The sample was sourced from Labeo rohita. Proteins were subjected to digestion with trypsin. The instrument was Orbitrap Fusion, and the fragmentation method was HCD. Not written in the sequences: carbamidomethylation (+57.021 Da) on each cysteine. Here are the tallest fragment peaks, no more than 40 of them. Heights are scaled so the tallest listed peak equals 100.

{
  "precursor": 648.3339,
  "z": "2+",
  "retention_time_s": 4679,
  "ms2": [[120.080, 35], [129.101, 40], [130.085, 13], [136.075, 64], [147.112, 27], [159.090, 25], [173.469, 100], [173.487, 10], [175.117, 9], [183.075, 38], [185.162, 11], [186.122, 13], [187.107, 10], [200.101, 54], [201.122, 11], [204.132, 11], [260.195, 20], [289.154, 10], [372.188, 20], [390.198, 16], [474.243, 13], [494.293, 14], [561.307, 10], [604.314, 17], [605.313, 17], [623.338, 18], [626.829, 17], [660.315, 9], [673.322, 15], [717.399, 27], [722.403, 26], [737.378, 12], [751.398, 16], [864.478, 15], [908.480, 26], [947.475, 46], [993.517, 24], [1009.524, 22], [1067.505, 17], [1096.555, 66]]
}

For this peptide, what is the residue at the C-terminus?
It is lysine (K).

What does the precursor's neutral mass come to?
That works out to 1294.653 Da: (m/z − 1.00728) × 2.

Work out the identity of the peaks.
120.080 imm F, 129.101 y1-H2O, 130.085 y1-NH3, 147.112 y1, 159.090 imm W, 183.075 b2-NH3, 200.101 b2, 260.195 y2, 494.293 y4, 623.338 y5, 673.322 b6, 722.403 y6, 908.480 y7, 1009.524 y8, 1096.555 y9

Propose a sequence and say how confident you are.
  AQSTWVESFLK	secure

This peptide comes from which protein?
E3 UFM1-protein ligase 1 (ROHU_009243, A0A498MAA7), residues 252 to 262 (other genes whose proteins hold it: 1).

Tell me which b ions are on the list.
b2 and b6.